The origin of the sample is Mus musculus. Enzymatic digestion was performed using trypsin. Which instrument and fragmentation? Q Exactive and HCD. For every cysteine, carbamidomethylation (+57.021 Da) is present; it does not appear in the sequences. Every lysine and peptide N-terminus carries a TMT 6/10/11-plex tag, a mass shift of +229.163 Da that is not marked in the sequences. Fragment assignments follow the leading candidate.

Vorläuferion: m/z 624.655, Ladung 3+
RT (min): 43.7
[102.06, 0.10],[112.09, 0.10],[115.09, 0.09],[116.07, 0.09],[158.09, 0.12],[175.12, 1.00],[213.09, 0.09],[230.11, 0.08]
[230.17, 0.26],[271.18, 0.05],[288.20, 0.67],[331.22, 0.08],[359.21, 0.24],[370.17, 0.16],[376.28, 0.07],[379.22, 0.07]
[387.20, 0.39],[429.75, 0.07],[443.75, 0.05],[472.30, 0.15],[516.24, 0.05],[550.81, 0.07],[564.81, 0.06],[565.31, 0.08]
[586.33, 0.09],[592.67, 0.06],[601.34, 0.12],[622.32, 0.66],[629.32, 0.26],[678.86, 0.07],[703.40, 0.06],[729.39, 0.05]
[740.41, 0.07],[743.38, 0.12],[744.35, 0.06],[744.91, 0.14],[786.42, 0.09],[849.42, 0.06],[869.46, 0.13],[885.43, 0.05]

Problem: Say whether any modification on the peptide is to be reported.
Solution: None.

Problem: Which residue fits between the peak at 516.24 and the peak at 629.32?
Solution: Gap: 113.08 | Match: leucine or isoleucine (L/I) | Residue mass: 113.08

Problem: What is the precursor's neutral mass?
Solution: Take the m/z, subtract 1.00728, multiply what remains by 3, and you get 1870.943 Da.

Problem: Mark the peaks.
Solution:
y1 +R 175.12
y3 +PD 387.20
y4 +E 516.24
y5 +I 629.32
y6 +D 744.35
b1 +E 359.21
b2 +L 472.30
b3 +E 601.34
b4 2+ +R 379.22
b5 2+ +E 443.75
b7 2+ +LE 564.81
b8 2+ +D 622.32
b9 2+ +I 678.86
b10 2+ +E 743.38
b12 2+ +PD 849.42
y1-NH3 158.09
y3-NH3 370.17
b4-NH3 740.41
b5-NH3 869.46
a1 331.22
int(PD) 213.09
E immonium 102.06
R-NH3 immonium 112.09
intact tag 230.17
b7 2+ 13C 565.31

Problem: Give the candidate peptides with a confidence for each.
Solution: ELERELEDIEPDR
Certainty: confident

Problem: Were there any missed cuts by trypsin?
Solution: 1 (after R4).